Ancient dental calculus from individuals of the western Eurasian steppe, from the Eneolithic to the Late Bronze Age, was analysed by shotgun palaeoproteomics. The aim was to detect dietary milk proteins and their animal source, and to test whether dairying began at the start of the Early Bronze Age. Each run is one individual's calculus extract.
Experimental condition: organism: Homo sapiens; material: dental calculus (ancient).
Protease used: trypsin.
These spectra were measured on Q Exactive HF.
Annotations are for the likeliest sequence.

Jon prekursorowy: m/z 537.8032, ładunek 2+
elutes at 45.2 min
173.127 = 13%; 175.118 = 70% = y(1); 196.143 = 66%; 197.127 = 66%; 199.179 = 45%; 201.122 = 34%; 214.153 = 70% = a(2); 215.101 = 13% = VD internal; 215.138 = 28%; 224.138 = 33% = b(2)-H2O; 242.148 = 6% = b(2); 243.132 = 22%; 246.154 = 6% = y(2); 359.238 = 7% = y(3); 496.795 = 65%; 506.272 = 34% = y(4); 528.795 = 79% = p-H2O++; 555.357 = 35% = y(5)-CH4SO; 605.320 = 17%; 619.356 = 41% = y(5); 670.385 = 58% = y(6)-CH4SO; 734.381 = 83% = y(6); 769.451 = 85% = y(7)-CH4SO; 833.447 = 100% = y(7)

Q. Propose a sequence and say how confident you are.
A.
#1 QIVDLM[+15.9949]IAR: 0.99

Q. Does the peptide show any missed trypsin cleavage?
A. Count: 0.

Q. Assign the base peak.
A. The signal at m/z 833.447 is annotated y(7): the last 7 residues (VDLMIAR), charge 1+.

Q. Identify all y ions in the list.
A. y1, y2, y3, y4, y5, y6 and y7.

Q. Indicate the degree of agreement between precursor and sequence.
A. The m/z should be 537.8024 in theory, so the error is +1.4 ppm.